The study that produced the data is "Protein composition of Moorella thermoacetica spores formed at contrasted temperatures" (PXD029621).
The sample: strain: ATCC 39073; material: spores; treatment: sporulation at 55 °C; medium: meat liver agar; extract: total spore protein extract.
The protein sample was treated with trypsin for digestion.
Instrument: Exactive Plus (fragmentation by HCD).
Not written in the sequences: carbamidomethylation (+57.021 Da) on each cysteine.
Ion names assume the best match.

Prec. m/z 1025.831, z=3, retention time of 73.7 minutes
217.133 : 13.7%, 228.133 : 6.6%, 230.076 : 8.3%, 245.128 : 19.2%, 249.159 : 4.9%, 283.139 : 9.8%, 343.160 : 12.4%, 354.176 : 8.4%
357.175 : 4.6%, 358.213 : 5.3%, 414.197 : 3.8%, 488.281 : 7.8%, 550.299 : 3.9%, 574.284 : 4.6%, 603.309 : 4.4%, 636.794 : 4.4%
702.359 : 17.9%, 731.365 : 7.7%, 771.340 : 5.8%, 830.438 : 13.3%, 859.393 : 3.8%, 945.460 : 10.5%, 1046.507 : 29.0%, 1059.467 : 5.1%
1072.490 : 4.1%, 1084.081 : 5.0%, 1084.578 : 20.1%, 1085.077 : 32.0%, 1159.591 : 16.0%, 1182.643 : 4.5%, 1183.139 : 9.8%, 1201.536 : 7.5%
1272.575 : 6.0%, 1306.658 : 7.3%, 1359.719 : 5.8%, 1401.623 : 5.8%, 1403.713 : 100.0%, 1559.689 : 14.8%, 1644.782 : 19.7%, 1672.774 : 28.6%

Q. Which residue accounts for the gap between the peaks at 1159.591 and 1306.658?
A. A difference of 147.067 is observed; it matches phenylalanine (F), residue mass 147.068.

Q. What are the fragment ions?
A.
488.28	y4
603.31	y5
731.37	y6
830.44	y7
945.46	y8
1046.51	y9
1159.59	y10
1306.66	y11
1403.71	y12
702.36	y12++
230.08	b2
343.16	b3
414.20	b4
1072.49	b10
1201.54	b11
1272.58	b12
636.79	b12++
1401.62	b13
1559.69	b15
1672.77	b16
771.34	b15-H2O++
1644.78	a16
217.13	PF-CO internal
228.13	VQ internal
245.13	PF internal
358.21	IPF internal
574.28	PFITD internal

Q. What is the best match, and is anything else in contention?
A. NDIASANRETEAETGIPFITDVQDELAR
Confidence: 99%
Next best: none in contention

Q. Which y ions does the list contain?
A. y4, y5, y6, y7, y8, y9, y10, y11 and y12.